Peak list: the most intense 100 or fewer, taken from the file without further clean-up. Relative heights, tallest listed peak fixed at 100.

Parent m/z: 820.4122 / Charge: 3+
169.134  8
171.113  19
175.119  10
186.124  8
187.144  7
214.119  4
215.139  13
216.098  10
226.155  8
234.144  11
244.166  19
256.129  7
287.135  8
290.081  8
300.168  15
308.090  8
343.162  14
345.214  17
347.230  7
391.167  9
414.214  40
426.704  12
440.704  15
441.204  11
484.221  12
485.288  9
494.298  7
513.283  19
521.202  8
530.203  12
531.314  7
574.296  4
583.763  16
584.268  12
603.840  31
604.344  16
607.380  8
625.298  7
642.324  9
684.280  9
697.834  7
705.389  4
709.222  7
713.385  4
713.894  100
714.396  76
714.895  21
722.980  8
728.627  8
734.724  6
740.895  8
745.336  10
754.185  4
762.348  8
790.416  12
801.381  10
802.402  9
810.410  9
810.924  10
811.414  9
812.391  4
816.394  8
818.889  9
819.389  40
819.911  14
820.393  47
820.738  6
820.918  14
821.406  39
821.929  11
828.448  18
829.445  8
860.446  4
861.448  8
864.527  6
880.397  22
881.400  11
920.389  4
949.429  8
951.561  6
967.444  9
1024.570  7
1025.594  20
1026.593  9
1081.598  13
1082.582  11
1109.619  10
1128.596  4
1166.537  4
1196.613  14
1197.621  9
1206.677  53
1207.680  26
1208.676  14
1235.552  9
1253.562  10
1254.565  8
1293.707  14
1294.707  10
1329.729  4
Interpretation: SM[Oxidation]AHSPGPVSQASPGTSSAVLFLSK
Match probability: 0.99
Modified residues: oxidation on M2; Elemental formula: C106H171N29O36S; Precursor mass error: -0.6 ppm; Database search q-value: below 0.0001; From protein: [F-actin]-monooxygenase MICAL1 (MICAL1, Q8TDZ2)
Peak annotations: 234.144 -> y2; 347.230 -> y3; 494.298 -> y4; 607.380 -> y5; 864.527 -> y8; 951.561 -> y9; 1109.619 -> y11; 1206.677 -> y12; 603.840 -> y12^2+; 1293.707 -> y13; 790.416 -> y16^2+; 530.203 -> b5; 684.280 -> b7; 391.167 -> b8^2+; 880.397 -> b9; 440.704 -> b9^2+; 967.444 -> b10; 484.221 -> b10^2+; 1166.537 -> b12; 583.763 -> b12^2+; 1253.562 -> b13; 345.214 -> y6-NH3^2+; 949.429 -> b10-H2O; 1235.552 -> b13-H2O; 256.129 -> internal ASP; 287.135 -> internal SQA; 343.162 -> internal SPGT; 441.204 -> b9^2+ isotope; 584.268 -> b12^2+ isotope; 604.344 -> y12^2+ isotope; 881.400 -> b9 isotope; 1207.680 -> y12 isotope; 1208.676 -> y12 2nd isotope; 1254.565 -> b13 isotope; 1294.707 -> y13 isotope

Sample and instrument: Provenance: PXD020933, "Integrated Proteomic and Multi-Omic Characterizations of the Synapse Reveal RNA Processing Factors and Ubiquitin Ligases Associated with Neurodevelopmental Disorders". The study covers Homo sapiens and Mus musculus. Protein digestion was performed with trypsin. Recorded with HCD fragmentation (instrument: Q Exactive).